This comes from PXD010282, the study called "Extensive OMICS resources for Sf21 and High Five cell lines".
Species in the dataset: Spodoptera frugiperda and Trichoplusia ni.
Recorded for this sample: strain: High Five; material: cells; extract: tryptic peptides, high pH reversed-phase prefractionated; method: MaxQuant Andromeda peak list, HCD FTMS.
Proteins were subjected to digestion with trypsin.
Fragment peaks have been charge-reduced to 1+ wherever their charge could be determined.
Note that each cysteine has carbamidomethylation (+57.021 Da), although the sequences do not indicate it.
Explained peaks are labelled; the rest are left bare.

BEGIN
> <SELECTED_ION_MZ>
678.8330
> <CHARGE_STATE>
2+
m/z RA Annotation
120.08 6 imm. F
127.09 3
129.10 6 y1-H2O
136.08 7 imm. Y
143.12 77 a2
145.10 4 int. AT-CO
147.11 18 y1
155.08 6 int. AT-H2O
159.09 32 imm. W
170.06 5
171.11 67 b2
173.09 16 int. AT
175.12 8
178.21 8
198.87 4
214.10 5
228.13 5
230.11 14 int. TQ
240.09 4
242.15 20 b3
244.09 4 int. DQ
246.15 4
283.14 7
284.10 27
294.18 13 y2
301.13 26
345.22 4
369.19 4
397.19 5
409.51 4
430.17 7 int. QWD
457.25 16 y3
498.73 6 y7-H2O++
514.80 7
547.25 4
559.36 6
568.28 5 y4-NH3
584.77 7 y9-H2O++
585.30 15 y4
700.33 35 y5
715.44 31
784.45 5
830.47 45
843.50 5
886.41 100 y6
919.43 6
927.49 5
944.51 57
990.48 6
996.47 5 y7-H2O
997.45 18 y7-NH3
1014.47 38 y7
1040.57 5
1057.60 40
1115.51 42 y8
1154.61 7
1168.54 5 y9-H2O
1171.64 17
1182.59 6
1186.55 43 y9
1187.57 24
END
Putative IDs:
1. AVATQWDQYFK | very strong
Molecular formula: C64H89N15O18 | Theoretical neutral mass: 1355.6510 Da | Error: +0.3 ppm | Bonds covered: 9 of 10 | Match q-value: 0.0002 | From protein: Damage-control phosphatase ARMT1 (LOC113505543, A0A7E5WTF8) | Location: 556-566 | Organism: Trichoplusia ni | Precursor neutral mass: 1355.651 Da